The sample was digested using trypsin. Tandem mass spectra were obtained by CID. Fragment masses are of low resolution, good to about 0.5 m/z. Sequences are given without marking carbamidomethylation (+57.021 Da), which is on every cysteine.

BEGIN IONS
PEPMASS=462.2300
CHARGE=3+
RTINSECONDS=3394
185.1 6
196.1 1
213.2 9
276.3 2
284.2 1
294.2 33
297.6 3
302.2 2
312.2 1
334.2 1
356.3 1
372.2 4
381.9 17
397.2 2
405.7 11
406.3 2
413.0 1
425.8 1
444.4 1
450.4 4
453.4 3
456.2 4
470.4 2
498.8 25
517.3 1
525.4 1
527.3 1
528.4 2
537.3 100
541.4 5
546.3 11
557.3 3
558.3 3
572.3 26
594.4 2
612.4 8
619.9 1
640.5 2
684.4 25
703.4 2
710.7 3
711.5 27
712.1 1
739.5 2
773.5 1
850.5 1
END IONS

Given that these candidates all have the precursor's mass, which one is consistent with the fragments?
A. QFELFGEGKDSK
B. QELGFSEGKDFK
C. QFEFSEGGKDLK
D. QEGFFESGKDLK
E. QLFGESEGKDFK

Answer: E
Matched b and y fragment ions: 2 for A, 7 for B, 2 for C, 1 for D and 10 for E.

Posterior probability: 0.99
What each peak is: {"276.3": "y2-H2O", "294.2": "y2", "297.6": "y5²⁺", "372.2": "b3-NH3", "381.9": "y10³⁺", "405.7": "y7²⁺", "498.8": "y9²⁺", "537.3": "y4", "546.3": "b10²⁺", "557.3": "b5-H2O", "572.3": "y10²⁺", "594.4": "y5"}